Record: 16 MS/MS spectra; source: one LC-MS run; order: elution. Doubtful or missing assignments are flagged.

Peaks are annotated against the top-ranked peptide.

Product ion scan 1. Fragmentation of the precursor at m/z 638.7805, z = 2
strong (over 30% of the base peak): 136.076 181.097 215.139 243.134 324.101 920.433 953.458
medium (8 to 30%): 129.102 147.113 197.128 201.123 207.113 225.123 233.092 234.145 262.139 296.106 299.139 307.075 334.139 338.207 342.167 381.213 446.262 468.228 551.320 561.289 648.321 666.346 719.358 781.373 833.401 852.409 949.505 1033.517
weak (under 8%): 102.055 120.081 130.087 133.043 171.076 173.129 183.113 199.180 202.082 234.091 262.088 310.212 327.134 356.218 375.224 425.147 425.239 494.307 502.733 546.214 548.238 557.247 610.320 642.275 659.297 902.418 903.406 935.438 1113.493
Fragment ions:
147.113,y1
234.145,y2
381.213,y3
551.320,y5
666.346,y6
781.373,y7
852.409,y8
953.458,y9
1113.493,y10
557.247,y10++
324.101,b2
425.147,b3
129.102,y1-H2O
130.087,y1-NH3
468.228,y9-H2O++
548.238,y10-H2O++
296.106,a2
120.081,imm(F)
133.043,imm(C(cam))
136.076,imm(Y)
Likeliest peptide: YC(+57.02)TADN(+0.98)GIFSK, 0.99

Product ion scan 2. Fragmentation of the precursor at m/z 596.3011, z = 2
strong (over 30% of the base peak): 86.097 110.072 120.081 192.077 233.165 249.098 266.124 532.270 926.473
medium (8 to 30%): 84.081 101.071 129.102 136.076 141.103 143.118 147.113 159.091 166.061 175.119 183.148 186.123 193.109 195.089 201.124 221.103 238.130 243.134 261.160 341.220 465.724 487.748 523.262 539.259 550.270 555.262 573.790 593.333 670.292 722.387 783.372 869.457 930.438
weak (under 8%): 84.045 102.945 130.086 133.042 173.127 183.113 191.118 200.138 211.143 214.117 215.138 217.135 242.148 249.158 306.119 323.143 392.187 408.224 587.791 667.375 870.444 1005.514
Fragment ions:
175.119,y1
555.262,y4
670.292,y5
783.372,y6
392.187,y6++
930.438,y7
465.724,y7++
539.259,y8++
261.160,b2
408.224,b3
233.165,a2
84.045,imm(E-H2O)
86.097,imm(L/I)
110.072,imm(H)
120.081,imm(F)
Likeliest peptide: LFFIDHNER as its M+1 isotope, 0.99

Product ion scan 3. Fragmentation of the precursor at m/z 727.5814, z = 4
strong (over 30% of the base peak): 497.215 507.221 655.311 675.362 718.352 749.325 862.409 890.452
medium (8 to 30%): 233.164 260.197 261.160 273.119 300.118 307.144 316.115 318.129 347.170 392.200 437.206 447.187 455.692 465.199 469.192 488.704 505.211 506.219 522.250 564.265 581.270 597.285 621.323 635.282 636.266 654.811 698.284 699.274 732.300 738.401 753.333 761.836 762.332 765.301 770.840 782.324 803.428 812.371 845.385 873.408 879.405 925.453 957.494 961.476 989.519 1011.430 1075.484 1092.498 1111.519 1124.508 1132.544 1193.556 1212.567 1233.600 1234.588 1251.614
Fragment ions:
392.200,y3
507.221,y4
635.282,y5
749.325,y6
862.409,y7
961.476,y8
1132.544,y10
1233.600,y11
782.324,b6
455.692,b7++
1011.430,b8
506.219,b8++
1124.508,b9
770.840,b13++
732.300,y6-NH3
845.385,y7-NH3
505.211,b4-NH3
765.301,b6-NH3
447.187,b7-NH3++
497.215,b8-H2O++
761.836,b13-H2O++
762.332,b13-NH3++
273.119,int. TGN
316.115,int. GEE
Likeliest peptide: QQHQMEQTLGEETMTGNVLNQDNMK as its M+3 isotope, 0.99

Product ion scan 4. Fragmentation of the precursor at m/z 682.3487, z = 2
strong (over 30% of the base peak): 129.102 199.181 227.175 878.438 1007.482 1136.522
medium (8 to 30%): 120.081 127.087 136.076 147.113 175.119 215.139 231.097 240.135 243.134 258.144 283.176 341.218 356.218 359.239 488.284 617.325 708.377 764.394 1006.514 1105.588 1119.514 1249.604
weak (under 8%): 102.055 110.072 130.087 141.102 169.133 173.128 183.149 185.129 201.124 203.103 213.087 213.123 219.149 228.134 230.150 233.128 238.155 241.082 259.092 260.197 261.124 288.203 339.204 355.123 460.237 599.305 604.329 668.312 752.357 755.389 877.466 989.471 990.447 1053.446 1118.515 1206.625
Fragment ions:
175.119,y1
288.203,y2
359.239,y3
488.284,y4
617.325,y5
764.394,y6
878.438,y7
1007.482,y8
1136.522,y9
1249.604,y10
227.175,b2
356.218,b3
599.305,b5
989.471,y8-H2O
990.447,y8-NH3
1118.515,y9-H2O
199.181,a2
185.129,int. AI
215.139,int. LE-CO
231.097,int. EE-CO
241.082,int. EE-H2O
243.134,int. LE
259.092,int. EE
102.055,imm(E)
120.081,imm(F)
1119.514,y9-H2O iso1
Likeliest peptide: LLEENFEEAIR as its M+1 isotope, 0.99

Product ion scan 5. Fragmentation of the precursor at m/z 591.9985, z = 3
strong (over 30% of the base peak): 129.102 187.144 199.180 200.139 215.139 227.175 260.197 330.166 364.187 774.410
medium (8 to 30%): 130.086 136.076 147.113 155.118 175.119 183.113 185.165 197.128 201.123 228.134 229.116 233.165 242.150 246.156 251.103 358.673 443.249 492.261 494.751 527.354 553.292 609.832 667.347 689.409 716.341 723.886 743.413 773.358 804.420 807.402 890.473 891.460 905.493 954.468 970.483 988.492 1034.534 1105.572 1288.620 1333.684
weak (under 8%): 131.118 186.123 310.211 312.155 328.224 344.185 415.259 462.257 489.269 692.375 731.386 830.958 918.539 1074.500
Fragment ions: no assignments
Likeliest peptide: unidentified

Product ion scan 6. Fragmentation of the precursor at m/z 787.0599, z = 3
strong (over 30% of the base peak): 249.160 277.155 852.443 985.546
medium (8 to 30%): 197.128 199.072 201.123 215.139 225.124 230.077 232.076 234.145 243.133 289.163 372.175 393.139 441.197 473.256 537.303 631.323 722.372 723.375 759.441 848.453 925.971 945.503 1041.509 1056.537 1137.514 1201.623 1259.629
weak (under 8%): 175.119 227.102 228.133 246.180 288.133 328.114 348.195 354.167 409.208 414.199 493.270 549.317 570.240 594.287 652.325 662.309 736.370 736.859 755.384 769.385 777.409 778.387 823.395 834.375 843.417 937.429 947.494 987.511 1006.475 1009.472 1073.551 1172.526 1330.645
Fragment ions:
246.180,y2
537.303,y4
652.325,y5
848.453,y7
945.503,y8
473.256,y8++
1073.551,y9
1259.629,y11
755.384,y13++
852.443,y15++
925.971,y16++
1041.509,y18++
277.155,b2
348.195,b3
1056.537,y9-NH3
249.160,a2
197.128,int. PV
228.133,int. QV
232.076,int. AC(+57.02)
409.208,int. PPVD
631.323,int. PPHIAD
Likeliest peptide: YIAC(+57.02)FPPHIADQPPVDYQVK as its M+1 isotope, 0.99

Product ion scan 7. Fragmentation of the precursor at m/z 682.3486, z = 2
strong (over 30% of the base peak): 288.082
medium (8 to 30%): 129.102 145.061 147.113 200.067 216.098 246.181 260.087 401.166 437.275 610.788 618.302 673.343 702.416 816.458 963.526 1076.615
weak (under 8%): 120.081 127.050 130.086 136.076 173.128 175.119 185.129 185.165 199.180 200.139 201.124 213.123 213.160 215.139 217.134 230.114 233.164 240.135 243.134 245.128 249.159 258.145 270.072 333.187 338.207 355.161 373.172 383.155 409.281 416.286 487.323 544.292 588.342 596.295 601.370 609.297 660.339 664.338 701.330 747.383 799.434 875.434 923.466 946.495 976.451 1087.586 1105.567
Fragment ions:
147.113,y1
246.181,y2
416.286,y4
487.323,y5
601.370,y6
702.416,y7
816.458,y8
963.526,y9
1076.615,y10
288.082,b2
401.166,b3
129.102,y1-H2O
130.086,y1-NH3
799.434,y8-NH3
946.495,y9-NH3
270.072,b2-H2O
383.155,b3-H2O
145.061,a1
260.087,a2
373.172,a3
673.343,prec-H2O++
185.165,int. IV-CO
213.160,int. IV
216.098,int. NT
120.081,imm(F)
Likeliest peptide: (+57.02)-DDLFNTNAGIVK, 0.70

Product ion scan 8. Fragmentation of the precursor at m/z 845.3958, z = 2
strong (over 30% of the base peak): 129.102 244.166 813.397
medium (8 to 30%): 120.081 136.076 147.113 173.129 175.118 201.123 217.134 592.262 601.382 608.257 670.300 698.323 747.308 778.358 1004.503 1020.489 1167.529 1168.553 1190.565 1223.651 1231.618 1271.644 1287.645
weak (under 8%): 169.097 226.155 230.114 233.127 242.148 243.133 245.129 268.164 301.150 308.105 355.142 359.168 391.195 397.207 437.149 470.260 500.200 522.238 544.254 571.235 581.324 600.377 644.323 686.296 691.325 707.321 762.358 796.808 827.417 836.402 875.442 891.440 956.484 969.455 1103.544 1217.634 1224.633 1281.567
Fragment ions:
147.113,y1
244.166,y2
391.195,y3
608.257,y5
707.321,y6
778.358,y7
891.440,y8
1020.489,y9
1287.645,y12
644.323,y12++
500.200,b4
571.235,b5
670.300,b6
129.102,y1-H2O
226.155,y2-H2O
544.254,y5-CH4SO
956.484,y9-CH4SO
1223.651,y12-CH4SO
1281.567,b12-H2O
813.397,prec-CH4SO++
836.402,prec-H2O++
268.164,int. PAV
397.207,int. PAVE
Likeliest peptide: C(+39.99)MKPAVELAVGC(+57.02)M(+15.99)PK, 0.70

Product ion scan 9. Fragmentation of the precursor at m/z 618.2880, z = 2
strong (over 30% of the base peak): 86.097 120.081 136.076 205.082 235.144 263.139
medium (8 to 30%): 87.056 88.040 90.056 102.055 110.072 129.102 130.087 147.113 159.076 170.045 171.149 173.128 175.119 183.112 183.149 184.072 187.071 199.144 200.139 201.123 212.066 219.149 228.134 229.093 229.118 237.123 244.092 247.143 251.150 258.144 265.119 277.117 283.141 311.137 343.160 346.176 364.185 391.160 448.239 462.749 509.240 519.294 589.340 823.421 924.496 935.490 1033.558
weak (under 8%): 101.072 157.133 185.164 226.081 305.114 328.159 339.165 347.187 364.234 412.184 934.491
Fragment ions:
90.056,y1
205.082,y2
263.139,b2
364.185,b3
187.071,y2-H2O
346.176,b3-H2O
509.240,b4-H2O
235.144,a2
343.160,int. NLD
391.160,int. FEN
412.184,int. TYF
86.097,imm(L/I)
87.056,imm(N)
88.040,imm(D)
102.055,imm(E)
120.081,imm(F)
136.076,imm(Y)
Likeliest peptide: VYTYFENLDA as its M+1 isotope, 0.50

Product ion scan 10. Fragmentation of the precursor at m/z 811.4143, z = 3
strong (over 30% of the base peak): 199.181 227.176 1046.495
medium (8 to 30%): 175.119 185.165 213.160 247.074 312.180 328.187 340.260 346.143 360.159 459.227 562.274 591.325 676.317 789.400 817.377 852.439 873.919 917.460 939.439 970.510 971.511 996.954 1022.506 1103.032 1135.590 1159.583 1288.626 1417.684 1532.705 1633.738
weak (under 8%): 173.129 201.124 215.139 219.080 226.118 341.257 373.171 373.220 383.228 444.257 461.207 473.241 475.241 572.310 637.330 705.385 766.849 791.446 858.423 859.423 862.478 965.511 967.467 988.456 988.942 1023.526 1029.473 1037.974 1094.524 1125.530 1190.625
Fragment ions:
175.119,y1
312.180,y2
475.241,y3
562.274,y4
676.317,y5
789.400,y6
917.460,y7
1046.495,y8
1159.583,y9
1288.626,y10
1532.705,y12
766.849,y12++
1633.738,y13
817.377,y13++
873.919,y14++
939.439,y15++
996.954,y16++
1103.032,y18++
227.176,b2
340.260,b3
1029.473,y8-NH3
1037.974,y17-NH3++
1094.524,y18-NH3++
199.181,a2
185.165,int. LV-CO
213.160,int. LV
215.139,int. LT
219.080,int. DM-CO
247.074,int. DM
328.187,int. LVD
346.143,int. VDM
360.159,int. DML
459.227,int. LVDM
461.207,int. DMLT
Likeliest peptide: LILVDMLTDEELEQLNSYHR as its M+1 isotope, 0.99

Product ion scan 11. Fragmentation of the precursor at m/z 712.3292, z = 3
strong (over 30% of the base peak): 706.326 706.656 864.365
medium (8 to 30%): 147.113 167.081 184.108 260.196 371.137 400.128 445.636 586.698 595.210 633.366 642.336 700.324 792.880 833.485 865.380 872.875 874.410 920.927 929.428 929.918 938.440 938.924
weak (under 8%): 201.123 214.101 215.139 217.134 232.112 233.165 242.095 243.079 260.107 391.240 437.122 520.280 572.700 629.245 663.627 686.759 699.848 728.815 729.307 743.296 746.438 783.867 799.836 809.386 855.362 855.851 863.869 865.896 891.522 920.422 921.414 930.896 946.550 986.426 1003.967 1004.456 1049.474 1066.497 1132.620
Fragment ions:
147.113,y1
260.196,y2
391.240,y3
520.280,y4
633.366,y5
746.438,y6
833.485,y7
1132.620,y10
699.848,y12++
792.880,y14++
874.410,y15++
938.440,y16++
1003.967,y17++
260.107,b2
783.867,y14-H2O++
865.896,y15-NH3++
929.428,y16-H2O++
929.918,y16-NH3++
242.095,b2-H2O
243.079,b2-NH3
371.137,b3-NH3
232.112,a2
706.326,prec-H2O+++
706.656,prec-NH3+++
201.123,int. LS
Likeliest peptide: QMQYGEDLGELSLIEMLK + a calcium ion in place of two protons (+37.947 Da) (site open), 0.90

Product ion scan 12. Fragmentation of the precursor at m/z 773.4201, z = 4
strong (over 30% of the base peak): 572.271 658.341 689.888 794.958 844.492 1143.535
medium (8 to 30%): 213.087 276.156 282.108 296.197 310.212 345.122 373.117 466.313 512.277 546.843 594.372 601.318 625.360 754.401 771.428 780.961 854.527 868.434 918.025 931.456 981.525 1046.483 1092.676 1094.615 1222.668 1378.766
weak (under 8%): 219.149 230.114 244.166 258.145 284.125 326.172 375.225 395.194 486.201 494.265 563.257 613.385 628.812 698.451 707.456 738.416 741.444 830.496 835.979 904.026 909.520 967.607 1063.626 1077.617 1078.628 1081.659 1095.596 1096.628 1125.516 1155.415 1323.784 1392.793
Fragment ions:
276.156,y2
375.225,y3
601.318,y5
658.341,y6
771.428,y7
931.456,y8
1046.483,y9
1143.535,y10
572.271,y10++
628.812,y11++
296.197,b3
512.277,b5
625.360,b6
754.401,b7
868.434,b8
981.525,b9
1094.615,b10
1222.668,b11
1378.766,b12
689.888,b12++
738.416,b13++
794.958,b14++
844.492,b15++
918.025,b16++
258.145,y2-H2O
1125.516,y10-H2O
494.265,b5-H2O
835.979,b15-NH3++
909.520,b16-NH3++
213.087,int. PD
284.125,int. GPE
310.212,int. PIV
326.172,int. LPD
373.117,int. PDC(+57.02)
466.313,int. RPIV
486.201,int. LPDC(+57.02)
Likeliest peptide: PVVSELENLLQRPIVFLPDC(+57.02)IGPEVEK, 0.99

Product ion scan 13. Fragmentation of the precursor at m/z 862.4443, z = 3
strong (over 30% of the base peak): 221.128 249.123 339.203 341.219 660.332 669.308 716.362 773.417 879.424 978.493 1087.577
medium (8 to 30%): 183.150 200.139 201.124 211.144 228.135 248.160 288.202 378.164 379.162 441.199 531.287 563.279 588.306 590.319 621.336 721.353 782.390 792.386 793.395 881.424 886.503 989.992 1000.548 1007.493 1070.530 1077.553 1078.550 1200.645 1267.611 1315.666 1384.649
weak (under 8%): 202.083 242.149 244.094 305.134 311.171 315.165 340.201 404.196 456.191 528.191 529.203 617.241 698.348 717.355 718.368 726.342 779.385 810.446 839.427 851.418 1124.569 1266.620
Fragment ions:
288.202,y2
531.287,y4
660.332,y5
773.417,y6
886.503,y7
1000.548,y8
1087.577,y9
1200.645,y10
1315.666,y11
249.123,b2
378.164,b3
588.306,b5
716.362,b6
1384.649,b12
1070.530,y9-NH3
989.992,y17-H2O++
698.348,b6-H2O
221.128,a2
183.150,int. PI-CO
200.139,int. NI-CO
201.124,int. IS
202.083,int. SN
211.144,int. PI
228.135,int. NI
242.149,int. IQ
244.094,int. EN
315.165,int. ISN
339.203,int. PIQ
341.219,int. NIL
441.199,int. PVED
669.308,int. PVEDLD
Likeliest peptide: TFEPIQPVEDLDISNILENEIR as its M+1 isotope, 0.99

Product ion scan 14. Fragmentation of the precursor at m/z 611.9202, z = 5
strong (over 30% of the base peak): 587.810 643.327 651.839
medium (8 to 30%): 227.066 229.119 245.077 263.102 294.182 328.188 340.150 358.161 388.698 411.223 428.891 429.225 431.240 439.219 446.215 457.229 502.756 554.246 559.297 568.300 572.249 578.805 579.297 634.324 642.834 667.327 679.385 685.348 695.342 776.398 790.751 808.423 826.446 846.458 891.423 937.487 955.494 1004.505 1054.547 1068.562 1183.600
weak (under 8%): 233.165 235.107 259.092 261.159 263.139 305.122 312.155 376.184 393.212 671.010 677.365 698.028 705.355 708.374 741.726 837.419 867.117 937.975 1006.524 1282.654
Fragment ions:
294.182,y2
431.240,y3
568.300,y4
705.355,y5
776.398,y6
388.698,y6++
891.423,y7
446.215,y7++
1004.505,y8
502.756,y8++
559.297,y9++
587.810,y10++
651.839,y11++
708.374,y12++
837.419,y14++
937.487,y16++
671.010,y17+++
741.726,y19+++
790.751,y20+++
245.077,b2
358.161,b3
457.229,b4
685.348,b6
578.805,y10-H2O++
579.297,y10-NH3++
642.834,y11-H2O++
643.327,y11-NH3++
227.066,b2-H2O
340.150,b3-H2O
439.219,b4-H2O
554.246,b5-H2O
667.327,b6-H2O
229.119,int. DL
233.165,int. IF-CO
259.092,int. EE
261.159,int. IF
328.188,int. DLV
376.184,int. DIF
Likeliest peptide: EDLVDIFIVHTVEEIQGLIDAHHHFK as its M+1 isotope, 0.99

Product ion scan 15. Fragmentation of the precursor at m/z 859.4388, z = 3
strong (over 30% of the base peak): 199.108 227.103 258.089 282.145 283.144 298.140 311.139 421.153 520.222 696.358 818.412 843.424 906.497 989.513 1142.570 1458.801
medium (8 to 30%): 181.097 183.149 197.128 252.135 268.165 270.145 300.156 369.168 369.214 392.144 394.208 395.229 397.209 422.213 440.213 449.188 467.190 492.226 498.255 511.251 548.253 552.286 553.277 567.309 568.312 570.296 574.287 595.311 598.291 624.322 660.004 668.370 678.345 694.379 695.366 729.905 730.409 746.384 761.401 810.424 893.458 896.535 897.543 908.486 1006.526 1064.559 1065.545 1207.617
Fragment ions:
395.229,y3
746.384,y6
893.458,y7
1458.801,y12
729.905,y12++
989.513,y16++
311.139,b2
598.291,b5
467.190,b4-H2O
283.144,a2
570.296,a5
421.153,int. PC(+57.02)Y
520.222,int. PC(+57.02)YV
730.409,y12++ iso1
Likeliest peptide: YFSSLPC(+57.02)YVPILELFHDVTFK as its M+1 isotope, 0.90

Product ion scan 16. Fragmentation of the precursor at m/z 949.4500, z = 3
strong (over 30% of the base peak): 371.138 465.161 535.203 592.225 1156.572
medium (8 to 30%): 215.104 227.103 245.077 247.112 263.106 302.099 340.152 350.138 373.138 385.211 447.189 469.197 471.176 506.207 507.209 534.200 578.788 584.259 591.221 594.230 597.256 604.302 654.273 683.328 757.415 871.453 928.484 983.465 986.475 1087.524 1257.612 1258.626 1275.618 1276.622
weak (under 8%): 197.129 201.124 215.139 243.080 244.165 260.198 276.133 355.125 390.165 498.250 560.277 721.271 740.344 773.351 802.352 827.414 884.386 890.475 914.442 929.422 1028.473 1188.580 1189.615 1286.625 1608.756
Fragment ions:
260.198,y2
757.415,y7
871.453,y8
986.475,y9
1087.524,y10
1188.580,y11
1275.618,y12
1608.756,y15
1257.612,y12-H2O
340.152,b3-NH3
469.197,b4-NH3
597.256,b5-NH3
654.273,b6-NH3
1258.626,y12-H2O iso1
1276.622,y12 iso1
Likeliest peptide: QLDEQGFTVFAGFQ(+0.98)STTDNPAAEELK as its M+2 isotope, 0.35; Q(+0.98)LDEQGFTVFAGFQSTTDNPAAEELK as its M+2 isotope, 0.25; QLDEQGFTVFAGFQSTTDNPAAEELK as its M+3 isotope, 0.25

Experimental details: Sample species: Psylliodes chrysocephalus. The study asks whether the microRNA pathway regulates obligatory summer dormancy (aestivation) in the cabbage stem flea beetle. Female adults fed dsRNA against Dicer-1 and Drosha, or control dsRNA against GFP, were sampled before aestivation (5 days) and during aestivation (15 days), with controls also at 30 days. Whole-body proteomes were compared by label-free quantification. Digestion was done with trypsin. Spectra from Q Exactive, fragmentation method HCD.